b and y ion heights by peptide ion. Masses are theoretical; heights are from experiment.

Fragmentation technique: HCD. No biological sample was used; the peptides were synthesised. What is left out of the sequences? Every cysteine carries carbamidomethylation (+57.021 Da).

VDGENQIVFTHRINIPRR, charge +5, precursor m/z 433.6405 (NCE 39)
1. {175.119, 100} "y1"
2. {214.640, 5} "y3++"
3. {215.103, 3} "b2"
4. {271.182, 4} "y4++"
5. {272.124, 4} "b3"
6. {328.204, 2} "y5++"
7. {331.220, 2} "y2"
8. {354.553, 6} "y8+++"
9. {384.746, 7} "y6++"
10. {388.235, 12} "y9+++"
11. {401.167, 8} "b4"
12. {428.273, 15} "y3"
13. {437.258, 49} "y10+++"
14. {462.796, 2} "y7++"
15. {470.281, 42} "y11+++"
16. {507.976, 3} "y12+++"
17. {515.210, 5} "b5"
18. {531.326, 11} "y8++"
19. {541.357, 2} "y4"
20. {581.849, 21} "y9++"
21. {643.268, 5} "b6"
22. {655.384, 25} "y10++"
23. {655.400, 25} "y5"
24. {704.918, 7} "y11++"
25. {768.484, 3} "y6"
26. {882.511, 3} "y14++"

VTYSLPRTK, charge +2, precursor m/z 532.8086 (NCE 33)
1. {147.113, 49} "y1"
2. {201.123, 30} "b2"
3. {248.160, 1} "y2"
4. {307.703, 2} "y5++"
5. {351.219, 3} "y6++"
6. {404.262, 2} "y3"
7. {432.751, 23} "y7++"
8. {451.219, 3} "b4"
9. {483.274, 13} "y8++"
10. {501.314, 65} "y4"
11. {614.398, 23} "y5"
12. {661.356, 2} "b6"
13. {701.430, 90} "y6"
14. {864.494, 100} "y7"
15. {918.504, 19} "b8"
16. {965.541, 32} "y8"

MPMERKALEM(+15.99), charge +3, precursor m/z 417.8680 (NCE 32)
1. {166.053, 90} "y1"
2. {229.101, 15} "b2"
3. {295.096, 9} "y2"
4. {382.210, 5} "y6++"
5. {479.254, 5} "b8++"
6. {512.252, 22} "y8++"
7. {560.778, 100} "y9++"
8. {607.312, 4} "y5"
9. {763.413, 4} "y6"
10. {892.456, 17} "y7"
11. {1023.496, 14} "y8"

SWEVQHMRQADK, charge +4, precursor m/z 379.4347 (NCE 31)
1. {147.113, 63} "y1"
2. {231.121, 14} "y4++"
3. {262.140, 18} "y2"
4. {274.119, 38} "b2"
5. {295.817, 6} "y7+++"
6. {309.172, 13} "y5++"
7. {352.168, 2} "b8+++"
8. {371.526, 6} "y9+++"
9. {374.692, 43} "y6++"
10. {414.540, 3} "y10+++"
11. {443.222, 100} "y7++"
12. {461.235, 5} "y4"
13. {507.251, 33} "y8++"
14. {556.785, 32} "y9++"
15. {617.337, 14} "y5"
16. {621.306, 22} "y10++"
17. {748.377, 27} "y6"
18. {885.436, 19} "y7"
19. {1013.495, 3} "y8"

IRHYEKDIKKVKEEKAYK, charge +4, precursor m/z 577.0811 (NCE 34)
1. {147.113, 100} "y1"
2. {270.192, 18} "b2"
3. {310.176, 34} "y2"
4. {350.182, 43} "b5++"
5. {381.213, 19} "y3"
6. {407.251, 51} "b3"
7. {414.230, 29} "b6++"
8. {437.923, 18} "b10+++"
9. {448.248, 15} "y7++"
10. {455.282, 22} "y11+++"
11. {470.945, 21} "b11+++"
12. {471.743, 63} "b7++"
13. {509.308, 12} "y4"
14. {513.644, 27} "b12+++"
15. {528.285, 33} "b8++"
16. {536.322, 21} "y13+++"
17. {561.830, 21} "y9++"
18. {570.315, 17} "b4"
19. {592.333, 31} "b9++"
20. {599.672, 18} "b14+++"
21. {625.877, 24} "y10++"
22. {633.691, 11} "y15+++"
23. {638.351, 15} "y5"
24. {642.370, 29} "b15+++"
25. {656.380, 25} "b10++"
26. {666.049, 46} "b16+++"
27. {679.377, 13} "y16+++"
28. {682.419, 27} "y11++"
29. {699.357, 69} "b5"
30. {705.914, 24} "b11++"
31. {720.404, 56} "b17+++"
32. {739.932, 48} "y12++"
33. {767.393, 42} "y6"
34. {803.980, 31} "y13++"
35. {827.452, 16} "b6"
36. {895.488, 33} "y7"
37. {942.479, 49} "b7"
38. {994.557, 20} "y8"

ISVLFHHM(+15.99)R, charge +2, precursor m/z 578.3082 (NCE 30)
1. {175.119, 63} "y1"
2. {201.123, 62} "b2"
3. {298.640, 35} "y4++"
4. {300.192, 43} "b3"
5. {322.154, 12} "y2"
6. {372.174, 16} "y5++"
7. {428.716, 74} "y6++"
8. {459.213, 50} "y3"
9. {478.250, 35} "y7++"
10. {521.766, 90} "y8++"
11. {596.272, 79} "y4"
12. {743.341, 100} "y5"
13. {856.425, 57} "y6"
14. {955.493, 14} "y7"
15. {1042.525, 13} "y8"

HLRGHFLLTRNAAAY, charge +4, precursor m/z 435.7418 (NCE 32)
1. {182.081, 100} "y1"
2. {251.150, 2} "b2"
3. {253.118, 10} "y2"
4. {301.169, 13} "b5++"
5. {359.210, 2} "b9+++"
6. {374.704, 27} "b6++"
7. {407.251, 2} "b3"
8. {411.244, 6} "b10+++"
9. {426.231, 2} "y11+++"
10. {431.246, 20} "b7++"
11. {449.258, 24} "b11+++"
12. {464.273, 13} "b4"
13. {472.937, 61} "b12+++"
14. {487.788, 4} "b8++"
15. {496.616, 46} "b13+++"
16. {520.295, 9} "b14+++"
17. {601.332, 13} "b5"
18. {673.384, 9} "b11++"
19. {708.902, 24} "b12++"
20. {744.421, 27} "b13++"
21. {748.400, 2} "b6"
22. {861.484, 1} "b7"